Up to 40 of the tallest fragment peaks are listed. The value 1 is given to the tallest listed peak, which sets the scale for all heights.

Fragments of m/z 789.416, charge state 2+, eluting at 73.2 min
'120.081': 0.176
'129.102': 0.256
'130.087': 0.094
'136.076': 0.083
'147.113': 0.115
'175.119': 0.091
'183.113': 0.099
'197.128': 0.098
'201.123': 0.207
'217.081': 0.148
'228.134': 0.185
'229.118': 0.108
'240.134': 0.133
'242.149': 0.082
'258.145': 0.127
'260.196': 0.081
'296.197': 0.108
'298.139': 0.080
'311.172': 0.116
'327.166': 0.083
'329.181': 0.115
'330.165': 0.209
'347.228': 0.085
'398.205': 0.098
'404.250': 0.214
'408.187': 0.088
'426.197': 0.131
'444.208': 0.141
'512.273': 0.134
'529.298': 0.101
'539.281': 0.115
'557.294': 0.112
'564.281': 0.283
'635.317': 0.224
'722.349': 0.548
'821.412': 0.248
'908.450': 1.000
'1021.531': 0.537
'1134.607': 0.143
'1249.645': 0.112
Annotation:
147.113  y1
260.196  y2
347.228  y3
404.250  y4
1021.531  y10
1134.607  y11
1249.645  y12
228.134  b3
329.181  b4
444.208  b5
557.294  b6
129.102  y1-H2O
130.087  y1-NH3
311.172  b4-H2O
426.197  b5-H2O
539.281  b6-H2O
529.298  a6
240.134  GVT-H2O internal
258.145  GVT internal
330.165  TDL internal
Possible peptides: {"AGVTDLVSVSAC[+71.0371]GSLK": "70%"}

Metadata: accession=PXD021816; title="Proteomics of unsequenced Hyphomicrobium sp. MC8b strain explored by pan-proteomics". Species: Hyphomicrobium sp. MC8b. Cell pellets lysed in LDS buffer with bead beating; short SDS-PAGE, single gel band in-gel trypsin digestion; nanoLC C18 90-min gradient on Q Exactive HF, Top20 data-dependent HCD, label-free quantification. Sample conditions: strain: MC8b; material: cells; medium: mineral minimal medium; time: exponential phase; genome: PRJEB40967. The protein sample was treated with trypsin for digestion. Note that the instrument was Q Exactive HF.